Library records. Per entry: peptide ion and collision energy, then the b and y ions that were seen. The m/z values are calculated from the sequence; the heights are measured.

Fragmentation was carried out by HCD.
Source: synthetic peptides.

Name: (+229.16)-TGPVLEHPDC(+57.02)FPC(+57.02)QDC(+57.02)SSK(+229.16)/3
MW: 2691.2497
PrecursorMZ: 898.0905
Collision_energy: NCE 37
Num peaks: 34
331.218 11 b1
376.276 20 y1
388.239 12 b2
463.308 18 y2
482.277 26 b7^2
485.292 2 b3
530.803 2 b8^2
550.340 19 y3
557.247 2 y7^2
584.361 37 b4
588.317 29 b9^2
605.773 14 y8^2
668.332 18 b10^2
679.308 3 y9^2
697.445 39 b5
710.370 38 y4
741.866 6 b11^2
825.397 26 y5
826.487 100 b6
865.363 3 y12^2
870.408 2 b13^2
933.892 1 y13^2
953.456 15 y6
963.546 44 b7
991.951 1 b15^2
1113.487 14 y7
1175.626 4 b9
1210.539 63 y8
1335.656 1 b10
1357.608 6 y9
1482.725 2 b11
1517.638 3 y10
1632.665 2 y11
1729.718 3 y12

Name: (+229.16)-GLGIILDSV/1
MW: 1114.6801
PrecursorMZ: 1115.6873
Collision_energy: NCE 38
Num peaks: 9
205.118 2 y2
287.192 27 b1
400.276 26 b2
457.297 100 b3
570.381 92 b4
683.465 34 b5
796.549 8 b6
911.576 18 b7
998.608 1 b8

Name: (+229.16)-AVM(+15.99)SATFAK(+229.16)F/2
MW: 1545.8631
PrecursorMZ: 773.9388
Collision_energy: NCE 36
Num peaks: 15
301.207 100 b1
400.276 78 b2
523.344 50 y2
547.311 11 b3
594.381 44 y3
634.343 6 b4
691.399 6 b9^2
705.380 6 b5
741.450 56 y4
806.428 11 b6
842.497 39 y5
913.534 44 y6
953.496 11 b7
1000.567 39 y7
1024.533 11 b8

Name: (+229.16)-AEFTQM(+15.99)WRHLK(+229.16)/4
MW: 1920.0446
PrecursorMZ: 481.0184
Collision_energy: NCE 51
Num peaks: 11
301.207 65 b1
313.713 6 y3^2
376.276 38 y1
391.764 3 y4^2
430.250 100 b2
484.803 6 y5^2
489.360 24 y2
577.318 18 b3
626.419 13 y3
678.366 3 b4
806.425 2 b5

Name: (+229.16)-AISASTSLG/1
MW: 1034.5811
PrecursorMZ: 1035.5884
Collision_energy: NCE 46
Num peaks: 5
301.207 100 b1
414.291 34 b2
501.323 33 b3
572.361 10 b4
659.393 5 b5

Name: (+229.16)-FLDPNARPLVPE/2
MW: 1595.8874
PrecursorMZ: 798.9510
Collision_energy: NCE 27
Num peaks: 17
245.113 12 y2
377.239 7 b1
490.323 6 b2
522.295 6 b7^2
554.318 1 y5
605.350 96 b3
627.364 3 b9^2
676.898 28 b10^2
725.424 4 b11^2
781.457 1 y7
816.445 2 b5
887.482 2 b6
992.552 100 y9
1043.583 2 b7
1107.579 6 y10
1220.663 7 y11
1352.789 9 b10

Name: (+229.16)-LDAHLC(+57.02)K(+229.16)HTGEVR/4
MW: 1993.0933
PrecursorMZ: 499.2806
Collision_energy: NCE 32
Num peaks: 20
175.119 27 y1
274.187 60 y2
333.692 47 b4^2
432.921 13 b7^3
443.582 27 y9^3
458.281 100 b2
460.251 20 y4
478.608 13 b8^3
489.268 20 y10^3
512.947 100 y11^3
528.312 27 y7^2
529.318 60 b3
561.299 20 y5
574.312 53 b11^3
607.334 13 b12^3
608.327 87 y8^2
648.879 13 b7^2
664.869 73 y9^2
666.377 33 b4
698.358 13 y6